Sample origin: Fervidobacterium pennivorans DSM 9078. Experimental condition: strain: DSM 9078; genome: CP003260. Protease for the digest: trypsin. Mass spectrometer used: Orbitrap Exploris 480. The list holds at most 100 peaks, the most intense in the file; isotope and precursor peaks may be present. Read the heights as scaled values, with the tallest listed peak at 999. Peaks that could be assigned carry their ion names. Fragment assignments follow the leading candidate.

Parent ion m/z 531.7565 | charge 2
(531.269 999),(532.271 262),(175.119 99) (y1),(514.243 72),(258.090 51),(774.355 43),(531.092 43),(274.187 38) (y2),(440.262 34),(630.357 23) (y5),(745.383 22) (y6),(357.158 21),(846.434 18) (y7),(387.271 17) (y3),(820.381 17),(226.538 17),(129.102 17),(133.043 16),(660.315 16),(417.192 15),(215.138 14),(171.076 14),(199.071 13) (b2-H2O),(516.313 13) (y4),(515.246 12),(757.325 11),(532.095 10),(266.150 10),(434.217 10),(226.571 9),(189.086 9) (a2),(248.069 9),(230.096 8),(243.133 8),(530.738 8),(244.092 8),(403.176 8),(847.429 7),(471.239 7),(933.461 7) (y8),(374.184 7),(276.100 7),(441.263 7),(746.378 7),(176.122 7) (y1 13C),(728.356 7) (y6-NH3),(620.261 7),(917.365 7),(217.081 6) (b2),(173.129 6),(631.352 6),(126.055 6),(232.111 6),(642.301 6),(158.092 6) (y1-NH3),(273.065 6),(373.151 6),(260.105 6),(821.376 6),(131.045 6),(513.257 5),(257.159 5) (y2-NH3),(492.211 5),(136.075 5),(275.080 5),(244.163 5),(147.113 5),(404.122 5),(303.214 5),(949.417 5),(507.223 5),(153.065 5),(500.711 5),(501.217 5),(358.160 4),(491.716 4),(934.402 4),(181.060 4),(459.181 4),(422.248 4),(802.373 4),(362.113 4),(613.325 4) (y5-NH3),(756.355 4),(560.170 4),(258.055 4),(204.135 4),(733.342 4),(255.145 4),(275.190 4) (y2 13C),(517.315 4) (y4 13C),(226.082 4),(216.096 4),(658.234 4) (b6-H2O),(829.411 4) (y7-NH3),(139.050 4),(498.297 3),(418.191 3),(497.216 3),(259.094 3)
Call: ESTDNELVR [near certain]
Elemental formula: C42H71N13O19
Share of listed intensity explained: 13%
Cleavages seen: 8 of 8
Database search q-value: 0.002
Neutral mass: 1061.498 Da
Cleavage: one end was not made by the enzyme